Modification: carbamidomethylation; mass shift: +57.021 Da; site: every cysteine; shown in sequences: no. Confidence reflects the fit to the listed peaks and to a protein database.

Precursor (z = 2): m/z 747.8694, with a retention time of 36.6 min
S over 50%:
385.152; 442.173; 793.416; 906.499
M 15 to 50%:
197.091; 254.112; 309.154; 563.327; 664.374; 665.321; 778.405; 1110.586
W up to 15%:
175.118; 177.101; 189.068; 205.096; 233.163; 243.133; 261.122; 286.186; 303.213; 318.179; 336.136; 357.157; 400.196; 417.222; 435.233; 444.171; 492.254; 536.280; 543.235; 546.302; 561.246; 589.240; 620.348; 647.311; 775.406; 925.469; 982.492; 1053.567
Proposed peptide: VN[Ammonia-loss]GMGFIETPYRK (confidence 75%)
Precursor neutral mass: 1493.724 Da
Fragment matches:
  303.213 y2
  563.327 y4
  664.374 y5
  793.416 y6
  906.499 y7
  1053.567 y8
  1110.586 y9
  197.091 b2
  254.112 b3
  385.152 b4
  442.173 b5
  589.240 b6
  286.186 y2-NH3
  546.302 y4-NH3
  775.406 y6-H2O
  357.157 a4
  561.246 a6
  177.101 GF-CO internal
  189.068 GM internal
  205.096 GF internal
  243.133 IE internal
  261.122 PY internal
  318.179 GFI internal
  336.136 MGF internal
  417.222 PYR internal

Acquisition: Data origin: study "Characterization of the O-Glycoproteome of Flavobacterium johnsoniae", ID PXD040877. Species: Flavobacterium johnsoniae UW101. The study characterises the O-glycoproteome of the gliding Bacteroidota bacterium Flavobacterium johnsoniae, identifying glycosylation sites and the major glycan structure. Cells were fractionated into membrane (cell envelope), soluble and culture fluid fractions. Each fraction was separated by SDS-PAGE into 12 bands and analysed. Sample details: strain: UW101; material: soluble fraction; extract: SDS-PAGE gel bands, trypsin digest. Digestion: trypsin. Instrument | Orbitrap Fusion Lumos.